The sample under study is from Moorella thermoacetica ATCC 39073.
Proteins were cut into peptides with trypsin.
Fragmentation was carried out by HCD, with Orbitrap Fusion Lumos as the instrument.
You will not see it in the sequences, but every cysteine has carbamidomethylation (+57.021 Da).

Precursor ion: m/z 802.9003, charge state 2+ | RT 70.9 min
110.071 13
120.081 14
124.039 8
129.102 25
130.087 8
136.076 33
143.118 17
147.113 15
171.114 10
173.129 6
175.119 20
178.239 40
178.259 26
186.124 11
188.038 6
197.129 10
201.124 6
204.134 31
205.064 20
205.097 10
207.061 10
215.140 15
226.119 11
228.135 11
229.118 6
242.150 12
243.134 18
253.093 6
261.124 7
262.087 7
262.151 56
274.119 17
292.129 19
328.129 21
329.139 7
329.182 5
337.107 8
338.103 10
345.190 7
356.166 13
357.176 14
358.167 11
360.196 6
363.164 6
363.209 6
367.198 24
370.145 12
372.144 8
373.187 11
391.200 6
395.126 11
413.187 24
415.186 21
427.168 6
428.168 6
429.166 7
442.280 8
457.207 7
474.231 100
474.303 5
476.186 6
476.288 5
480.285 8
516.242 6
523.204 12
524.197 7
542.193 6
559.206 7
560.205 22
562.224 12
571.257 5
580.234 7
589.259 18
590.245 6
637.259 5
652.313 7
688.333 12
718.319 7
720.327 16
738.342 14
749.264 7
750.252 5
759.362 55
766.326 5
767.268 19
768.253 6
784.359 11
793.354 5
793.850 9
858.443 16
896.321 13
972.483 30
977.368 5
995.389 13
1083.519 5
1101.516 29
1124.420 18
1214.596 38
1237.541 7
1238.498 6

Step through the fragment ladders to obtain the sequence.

The precursor, m/z 802.9003 with charge state 2+, has neutral mass 1603.786 Da.

y series, read from the C-terminus, starting from water plus a proton (19.018):
y1 175.119: +156.101 = R
y2 262.151: +87.032 = S
y4 474.231: +212.080 = possibly D + P (order not shown)
y5 589.259: +115.028 = D
y6 688.333: +99.074 = V
y7 759.362: +71.029 = A
y8 858.443: +99.081 = V
y9 972.483: +114.040 = N
y10 1101.516: +129.033 = E
y11 1214.596: +113.080 = L/I
From the last y ion to the intact peptide (MH+): 390.20 = unidentified residues

b series | from N-terminus | start H+ (1.007):
b2 205.097: +204.090 = possibly F + G (order not shown)
b3 292.129: +87.032 = S
b4 391.200: +99.071 = V

So far the sequence reads [gap 204.090]SVLENVAVD[gap 212.080]SR, with masses in place of the unread parts. L is written for L/I.

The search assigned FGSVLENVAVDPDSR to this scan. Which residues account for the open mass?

FG accounts for the 204.090 gap (calc. 204.090).
PD accounts for the 212.080 gap (calc. 212.080).
Its calculated mass is 1603.784 Da, and the precursor gives 1603.786.

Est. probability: 0.99
Labelled peaks: 120.081 = F immonium, 175.119 = y1, 205.097 = b2, 262.151 = y2, 274.119 = b3-18, 292.129 = b3, 357.176 = internal LEN, 373.187 = b4-18, 391.200 = b4, 457.207 = y4-17, 474.231 = y4, 571.257 = y5-18, 589.259 = y5, 688.333 = y6, 759.362 = y7, 858.443 = y8, 972.483 = y9, 1083.519 = y10-18, 1101.516 = y10, 1214.596 = y11